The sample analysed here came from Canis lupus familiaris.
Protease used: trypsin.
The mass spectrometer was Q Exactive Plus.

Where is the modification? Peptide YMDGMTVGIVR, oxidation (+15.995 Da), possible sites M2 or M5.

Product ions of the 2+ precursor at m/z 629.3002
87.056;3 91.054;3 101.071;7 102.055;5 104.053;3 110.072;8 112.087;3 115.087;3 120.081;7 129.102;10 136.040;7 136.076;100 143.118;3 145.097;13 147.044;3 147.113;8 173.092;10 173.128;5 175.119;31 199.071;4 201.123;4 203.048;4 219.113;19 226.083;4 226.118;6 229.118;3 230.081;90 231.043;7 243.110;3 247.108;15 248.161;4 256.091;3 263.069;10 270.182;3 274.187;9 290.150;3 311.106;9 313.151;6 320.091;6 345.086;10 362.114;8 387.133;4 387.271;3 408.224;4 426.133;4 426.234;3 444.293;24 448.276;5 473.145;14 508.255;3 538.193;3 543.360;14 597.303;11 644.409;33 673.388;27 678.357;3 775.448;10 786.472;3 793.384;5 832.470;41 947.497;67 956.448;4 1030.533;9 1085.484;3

Assigned site M2: YM[Oxidation]DGMTVGIVR. Putting the modification on M2 matches y7 at 775.448, y8 at 832.470 and y9 at 947.497; putting it on M5 does not.

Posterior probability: 99%
Ion assignments: [(104.053, "imm(M)"), (112.087, "imm(R-NH3)"), (136.076, "imm(Y)"), (173.128, "internal TV-CO"), (175.119, "y1"), (201.123, "internal TV"), (247.108, "b2-CH4SO"), (263.069, "internal M[Oxidation]D"), (270.182, "internal VGI"), (274.187, "y2"), (311.106, "b2"), (320.091, "internal M[Oxidation]DG"), (387.271, "y3"), (408.224, "y8-NH3 2+"), (426.133, "b3"), (444.293, "y4"), (543.360, "y5"), (597.303, "prec-CH4SO 2+"), (644.409, "y6"), (775.448, "y7"), (832.470, "y8"), (947.497, "y9"), (1030.533, "y10-CH4SO")]